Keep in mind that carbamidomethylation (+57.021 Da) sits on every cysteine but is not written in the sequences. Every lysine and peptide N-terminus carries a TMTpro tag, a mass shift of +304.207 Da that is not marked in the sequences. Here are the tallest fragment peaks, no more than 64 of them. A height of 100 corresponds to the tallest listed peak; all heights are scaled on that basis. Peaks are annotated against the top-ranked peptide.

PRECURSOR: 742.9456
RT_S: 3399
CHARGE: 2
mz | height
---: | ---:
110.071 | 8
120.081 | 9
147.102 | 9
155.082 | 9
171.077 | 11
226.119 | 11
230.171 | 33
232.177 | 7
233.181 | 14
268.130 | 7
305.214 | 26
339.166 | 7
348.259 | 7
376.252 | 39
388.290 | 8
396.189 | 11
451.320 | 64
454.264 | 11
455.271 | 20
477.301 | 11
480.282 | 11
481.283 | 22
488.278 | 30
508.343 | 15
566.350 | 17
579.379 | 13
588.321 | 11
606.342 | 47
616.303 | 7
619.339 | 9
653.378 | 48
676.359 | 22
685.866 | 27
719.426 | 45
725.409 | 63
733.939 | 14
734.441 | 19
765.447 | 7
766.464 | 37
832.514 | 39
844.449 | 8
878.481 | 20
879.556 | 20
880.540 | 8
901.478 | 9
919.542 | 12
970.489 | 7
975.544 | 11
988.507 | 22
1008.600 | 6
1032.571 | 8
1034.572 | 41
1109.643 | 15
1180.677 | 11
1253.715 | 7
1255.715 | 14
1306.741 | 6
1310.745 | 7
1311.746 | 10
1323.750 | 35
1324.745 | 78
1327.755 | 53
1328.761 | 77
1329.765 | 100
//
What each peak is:
- y1 +K, 451.320
- y2 +D, 566.350
- y3 +S, 653.378
- y4 +L, 766.464
- y5 +I, 879.556
- y6 +E, 1008.600
- y7 +T, 1109.643
- b1 +A, 376.252
- b2 +T, 477.301
- b3 +E, 606.342
- b4 +I, 719.426
- b5 +L, 832.514
- b6 +S, 919.542
- b7 +D, 1034.572
- a1, 348.259
- prec-H2O++, 733.939
- prec-NH3++, 734.441
- whole tag, 305.214
Call: ATEILSDK - confident, 99%
Mods: only the fixed ones
Chemical formula: C53[13C]14H115N11[15N]4O21
Mass error: +1.6 ppm
Explained intensity: 36%
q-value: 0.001

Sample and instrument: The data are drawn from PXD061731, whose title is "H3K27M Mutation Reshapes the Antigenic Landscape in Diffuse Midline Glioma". The biological material was derived from Homo sapiens. The sample: strain: BT245; material: cells; genotype: H3K27M mutant (parental); health: diffuse midline glioma, H3K27-altered; treatment: untreated; medium: tumour stem medium; extract: HLA class I immunoprecipitation (W6/32). Digestion: trypsin. Recorded with HCD fragmentation (instrument: Orbitrap Exploris 480).